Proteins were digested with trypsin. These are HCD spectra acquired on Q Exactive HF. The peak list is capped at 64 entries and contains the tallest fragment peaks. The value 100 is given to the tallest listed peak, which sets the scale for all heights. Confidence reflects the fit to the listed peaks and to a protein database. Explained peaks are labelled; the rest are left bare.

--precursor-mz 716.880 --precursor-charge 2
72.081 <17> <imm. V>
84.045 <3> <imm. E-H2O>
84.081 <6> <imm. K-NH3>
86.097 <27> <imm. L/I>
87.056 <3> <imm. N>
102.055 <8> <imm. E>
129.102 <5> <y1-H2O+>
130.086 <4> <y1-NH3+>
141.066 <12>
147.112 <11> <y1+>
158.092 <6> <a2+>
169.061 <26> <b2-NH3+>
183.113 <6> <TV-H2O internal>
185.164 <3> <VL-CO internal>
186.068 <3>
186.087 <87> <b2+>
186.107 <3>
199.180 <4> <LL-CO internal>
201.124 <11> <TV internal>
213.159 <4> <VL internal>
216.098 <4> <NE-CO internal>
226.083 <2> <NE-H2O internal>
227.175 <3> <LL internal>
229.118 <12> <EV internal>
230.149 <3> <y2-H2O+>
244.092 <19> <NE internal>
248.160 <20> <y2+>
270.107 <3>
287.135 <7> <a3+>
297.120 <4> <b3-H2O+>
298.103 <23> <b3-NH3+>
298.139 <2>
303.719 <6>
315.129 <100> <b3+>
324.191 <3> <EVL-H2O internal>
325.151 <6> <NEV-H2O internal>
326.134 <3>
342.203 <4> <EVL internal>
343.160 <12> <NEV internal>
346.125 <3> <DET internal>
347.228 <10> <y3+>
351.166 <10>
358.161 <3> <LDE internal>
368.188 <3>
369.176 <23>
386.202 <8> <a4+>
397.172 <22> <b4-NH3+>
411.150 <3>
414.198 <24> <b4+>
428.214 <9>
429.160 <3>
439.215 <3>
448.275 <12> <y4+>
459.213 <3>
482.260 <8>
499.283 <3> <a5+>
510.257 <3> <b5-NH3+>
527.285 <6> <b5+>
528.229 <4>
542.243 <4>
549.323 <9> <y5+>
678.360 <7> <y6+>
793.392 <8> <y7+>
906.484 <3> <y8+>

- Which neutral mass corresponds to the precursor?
  (m/z − 1.00728) × 2 = 1431.745 Da.

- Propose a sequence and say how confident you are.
  ANEVLLDETTVTK (0.99)

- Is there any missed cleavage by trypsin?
  No missed cleavages.

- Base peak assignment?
  The m/z 315.129 peak is b3+, meaning the first 3 residues (ANE), charge 1+.

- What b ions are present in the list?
  b2, b3, b4 and b5.